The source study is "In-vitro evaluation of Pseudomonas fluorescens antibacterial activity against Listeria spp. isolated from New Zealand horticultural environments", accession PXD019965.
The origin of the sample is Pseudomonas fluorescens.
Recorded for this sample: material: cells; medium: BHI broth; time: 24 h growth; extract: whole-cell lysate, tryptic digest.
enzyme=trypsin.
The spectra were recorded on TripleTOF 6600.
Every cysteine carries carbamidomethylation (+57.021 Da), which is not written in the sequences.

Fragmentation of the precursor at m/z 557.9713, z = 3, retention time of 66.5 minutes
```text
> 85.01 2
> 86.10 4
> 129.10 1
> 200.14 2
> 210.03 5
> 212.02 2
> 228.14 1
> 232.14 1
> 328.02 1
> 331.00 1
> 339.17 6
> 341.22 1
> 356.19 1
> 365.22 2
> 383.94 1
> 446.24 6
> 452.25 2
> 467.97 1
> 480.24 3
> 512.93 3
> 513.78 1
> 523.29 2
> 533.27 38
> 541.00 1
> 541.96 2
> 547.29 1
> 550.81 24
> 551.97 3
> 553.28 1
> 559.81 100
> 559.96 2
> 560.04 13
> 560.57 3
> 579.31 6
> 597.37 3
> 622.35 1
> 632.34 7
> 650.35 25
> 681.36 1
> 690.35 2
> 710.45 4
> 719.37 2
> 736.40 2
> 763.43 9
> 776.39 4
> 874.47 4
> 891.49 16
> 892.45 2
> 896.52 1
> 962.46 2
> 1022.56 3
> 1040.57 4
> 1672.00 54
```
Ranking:
* GKLNLAIADGSVSVDGR (99%)
Molecular formula: C70H122N22O25 | Explained intensity: 21% | From protein: 3-hydroxydecanoyl-[acyl-carrier-protein] dehydratase (fabA, C3K743) | Location: 136-152 | Taxon: Pseudomonas fluorescens | Residues whose order the peaks leave open: G1-A6, A8-D9, V14-D15, G16-R17
Fragment matches: 232.14: y2 +GR; 446.24: y4 +VD; 533.27: y5 +S; 632.34: y6 +V; 719.37: y7 +S; 776.39: y8 +G; 962.46: y10 +AD; 597.37: b6; 710.45: b7 +I; 896.52: b9 +AD; 1040.57: b11 +GS; 1022.56: b11-H2O; 551.97: precursor-H2O^3+; 86.10: imm. L/I